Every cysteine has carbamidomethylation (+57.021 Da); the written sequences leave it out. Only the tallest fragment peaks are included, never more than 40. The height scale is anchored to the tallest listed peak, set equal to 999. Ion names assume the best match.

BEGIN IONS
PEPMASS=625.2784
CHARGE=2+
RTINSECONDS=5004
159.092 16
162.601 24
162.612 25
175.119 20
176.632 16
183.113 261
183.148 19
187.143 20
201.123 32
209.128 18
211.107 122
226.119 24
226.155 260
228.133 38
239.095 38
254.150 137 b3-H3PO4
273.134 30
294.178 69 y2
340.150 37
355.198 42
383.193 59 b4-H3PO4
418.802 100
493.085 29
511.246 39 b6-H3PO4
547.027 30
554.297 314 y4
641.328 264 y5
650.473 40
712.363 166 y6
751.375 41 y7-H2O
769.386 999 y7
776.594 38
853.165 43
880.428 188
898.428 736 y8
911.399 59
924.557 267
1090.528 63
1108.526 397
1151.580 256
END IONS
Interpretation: AS(ph)LEGASPYFK, probability 0.99
Mods: phosphorylation on S2
Monoisotopic mass: 1248.5428 Da
Mass error: -0.4 ppm
Matched intensity: 53%
Cleavages seen: 6 of 10
Order not shown by the fragments: A1-L3, P8-Y9, F10-K11

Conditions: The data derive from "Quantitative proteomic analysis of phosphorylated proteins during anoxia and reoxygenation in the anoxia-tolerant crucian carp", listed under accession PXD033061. The sample was prepared from Carassius carassius. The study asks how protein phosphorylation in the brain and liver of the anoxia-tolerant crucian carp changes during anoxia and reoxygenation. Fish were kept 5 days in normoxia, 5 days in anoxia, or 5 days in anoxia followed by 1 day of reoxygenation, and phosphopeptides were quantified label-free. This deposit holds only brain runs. Conditions of this sample: material: brain; extract: phosphopeptides (TiO2 enrichment). enzyme=trypsin. Data were collected on Q Exactive.